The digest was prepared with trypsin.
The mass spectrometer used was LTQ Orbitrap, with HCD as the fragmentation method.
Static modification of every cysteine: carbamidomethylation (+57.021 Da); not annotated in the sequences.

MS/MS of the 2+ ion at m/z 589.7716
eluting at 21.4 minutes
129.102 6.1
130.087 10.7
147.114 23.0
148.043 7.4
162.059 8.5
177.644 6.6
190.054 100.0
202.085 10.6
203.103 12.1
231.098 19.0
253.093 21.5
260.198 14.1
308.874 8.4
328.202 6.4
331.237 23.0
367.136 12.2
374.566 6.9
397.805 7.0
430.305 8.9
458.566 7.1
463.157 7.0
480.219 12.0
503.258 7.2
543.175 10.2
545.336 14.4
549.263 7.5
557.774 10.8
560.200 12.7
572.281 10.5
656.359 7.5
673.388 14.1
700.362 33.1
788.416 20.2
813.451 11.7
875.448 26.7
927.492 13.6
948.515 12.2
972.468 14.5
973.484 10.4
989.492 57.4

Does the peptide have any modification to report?
Yes, the peptide carries acetylation on the N-terminus and oxidation on M1.

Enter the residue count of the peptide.
Number of residues: 10.

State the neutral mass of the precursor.
1177.529 Da, the result of (m/z minus 1.00728) times 2.

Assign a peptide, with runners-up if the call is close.
[Acetyl]-M[Oxidation]NSDQDVALK - high

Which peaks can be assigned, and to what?
y1-18 = 129.102; y1-17 = 130.087; y1 = 147.114; a1 = 162.059; b1 = 190.054; internal-NS = 202.085; y2 = 260.198; y3 = 331.237; y4 = 430.305; y5 = 545.336; precursor-64^2+ = 557.774; y6-17 = 656.359; y6 = 673.388; y7 = 788.416; y8 = 875.448; y9-17 = 972.468; y9 = 989.492
Likely co-fragmented peptide: DHNIPGELER (2+), giving b2 = 253.093; b3 = 367.136; b4 = 480.219; y6 = 700.362; y7 = 813.451; y8 = 927.492